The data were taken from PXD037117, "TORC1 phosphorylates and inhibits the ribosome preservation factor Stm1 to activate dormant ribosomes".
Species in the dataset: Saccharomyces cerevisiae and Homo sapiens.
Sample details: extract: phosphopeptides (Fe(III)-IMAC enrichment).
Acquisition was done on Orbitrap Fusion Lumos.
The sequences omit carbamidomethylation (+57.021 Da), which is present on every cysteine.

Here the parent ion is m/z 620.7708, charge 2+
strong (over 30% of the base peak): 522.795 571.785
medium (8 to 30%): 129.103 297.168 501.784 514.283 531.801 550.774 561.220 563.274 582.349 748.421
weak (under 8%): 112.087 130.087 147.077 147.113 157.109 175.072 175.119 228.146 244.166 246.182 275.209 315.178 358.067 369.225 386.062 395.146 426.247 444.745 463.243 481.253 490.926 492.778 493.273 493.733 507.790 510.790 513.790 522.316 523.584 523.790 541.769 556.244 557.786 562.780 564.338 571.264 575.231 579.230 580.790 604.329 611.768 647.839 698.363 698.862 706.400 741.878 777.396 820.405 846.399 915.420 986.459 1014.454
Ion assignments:
175.12: y1
582.35: y5
846.40: y7
228.15: b2
395.15: b3
157.11: y1-H2O
748.42: y7-H3PO4
915.42: y8-H3PO4
986.46: y9-H3PO4
493.73: y9-H3PO4 2+
297.17: b3-H3PO4
561.22: b5-H3PO4
571.79: p-H3PO4 2+
611.77: p-H2O 2+
112.09: immonium R-NH3
Proposed sequence: RAS(ph)PS(ph)PPRGR (99%)
Calculated monoisotopic mass: 1239.5275 Da; Bonds covered: 4 of 9